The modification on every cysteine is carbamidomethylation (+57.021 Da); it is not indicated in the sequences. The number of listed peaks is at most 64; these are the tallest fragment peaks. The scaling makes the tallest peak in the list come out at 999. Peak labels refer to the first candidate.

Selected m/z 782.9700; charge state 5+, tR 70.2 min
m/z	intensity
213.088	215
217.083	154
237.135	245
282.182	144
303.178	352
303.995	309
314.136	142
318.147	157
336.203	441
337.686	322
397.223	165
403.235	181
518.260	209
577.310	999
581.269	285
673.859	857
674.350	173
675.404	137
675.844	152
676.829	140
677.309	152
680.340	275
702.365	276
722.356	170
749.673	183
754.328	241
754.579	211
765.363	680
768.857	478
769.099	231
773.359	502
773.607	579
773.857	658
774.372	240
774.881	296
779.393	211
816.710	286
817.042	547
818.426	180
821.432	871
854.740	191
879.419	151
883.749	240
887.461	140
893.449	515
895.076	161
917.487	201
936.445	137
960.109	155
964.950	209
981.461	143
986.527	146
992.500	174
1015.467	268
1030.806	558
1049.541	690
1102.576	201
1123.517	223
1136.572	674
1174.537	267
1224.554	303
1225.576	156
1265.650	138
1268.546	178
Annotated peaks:
879.419 y16++
936.445 y17++ +N
964.950 y18++ +G
1015.467 y19++ +T
677.309 y19+++
1123.517 y21++ +SE
1224.554 y23++ +TT
816.710 y23+++
960.109 y27+++
1030.806 y29+++ +PD
1225.576 y35+++
237.135 b2 +VH
336.203 b3 +V
577.310 b6 +PSG
337.686 b7++ +P
821.432 b8 +F
314.136 int. PDT
817.042 y23+++ iso1
Top hit: VHVPSGPFPDTESLTTSETGNSDISRHESLGSPMGER
Certainty: 90%
Modified residues: none
Calculated monoisotopic mass: 3909.8075 Da
Precursor mass error: +1.6 ppm
Explained intensity: 32%
Source protein: Starch-binding domain-containing protein 1 (STBD1, E1BAJ4)
Protein positions: 107-143
Taxon: Bos taurus
Observed mass: 3909.814 Da
Order not fixed by the main ion series: V1-H2, P4-G6, P9-D10, T11-L14, S17-E18, S22-R37
Likely also present: YGPLSGVNVVYDQR, charge 2, m/z 783.90; its peaks: y2 303.178, b3 318.147, b5 518.260, y4 581.269, b7 674.350, y5 680.340, b9 887.461, y7 893.449, b10 986.527, y9 1049.541, y10 1136.572

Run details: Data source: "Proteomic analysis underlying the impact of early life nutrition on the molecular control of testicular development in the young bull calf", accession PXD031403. The sample was obtained from Bos taurus. Recorded for this sample: material: testes parenchyma. The sample was digested using trypsin. The peptide ions were fragmented by HCD; the mass spectrometer was Q Exactive.